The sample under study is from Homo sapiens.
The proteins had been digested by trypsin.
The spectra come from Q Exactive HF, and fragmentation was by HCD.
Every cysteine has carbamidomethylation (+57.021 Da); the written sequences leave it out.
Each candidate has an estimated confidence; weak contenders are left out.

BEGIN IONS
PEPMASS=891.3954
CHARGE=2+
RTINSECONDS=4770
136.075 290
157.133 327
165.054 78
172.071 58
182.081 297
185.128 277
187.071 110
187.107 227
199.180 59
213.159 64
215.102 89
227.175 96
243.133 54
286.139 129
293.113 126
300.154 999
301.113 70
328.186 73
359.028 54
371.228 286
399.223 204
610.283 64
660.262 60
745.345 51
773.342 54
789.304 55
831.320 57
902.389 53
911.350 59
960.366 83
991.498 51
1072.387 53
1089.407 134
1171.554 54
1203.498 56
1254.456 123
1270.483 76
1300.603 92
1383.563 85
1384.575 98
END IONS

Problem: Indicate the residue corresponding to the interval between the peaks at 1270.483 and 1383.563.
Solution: The observed gap, 113.080, agrees with the residue mass of leucine or isoleucine (L/I), 113.084.

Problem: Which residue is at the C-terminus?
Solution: That is tyrosine (Y).

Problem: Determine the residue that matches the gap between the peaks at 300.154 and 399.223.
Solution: It works out to 99.069, which fits valine (V) (residue mass 99.068).

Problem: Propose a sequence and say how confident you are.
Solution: LADVLEETHYENGEY
ID confidence: 0.99
Lower-ranked matches: none

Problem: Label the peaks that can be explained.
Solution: Y immonium (136.075) | a2 (157.133) | int(NG) (172.071) | y1 (182.081) | b2 (185.128) | int(AD) (187.071) | int(DV-CO) (187.107) | int(VL) (213.159) | int(DV) (215.102) | int(LE) (243.133) | int(ADV) (286.139) | y2-H2O (293.113) | b3 (300.154) | int(ENG) (301.113) | int(DVL) (328.186) | a4 (371.228) | b4 (399.223) | y7 (911.350) | b10 (1171.554) | y10 (1270.483) | b11 (1300.603) | y11 (1383.563) | y11 M+1 (1384.575)

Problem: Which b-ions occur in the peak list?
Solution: b2, b3, b4, b10 and b11.

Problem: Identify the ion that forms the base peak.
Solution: The ion b3 accounts for m/z 300.154: the first 3 residues (LAD), charge 1+.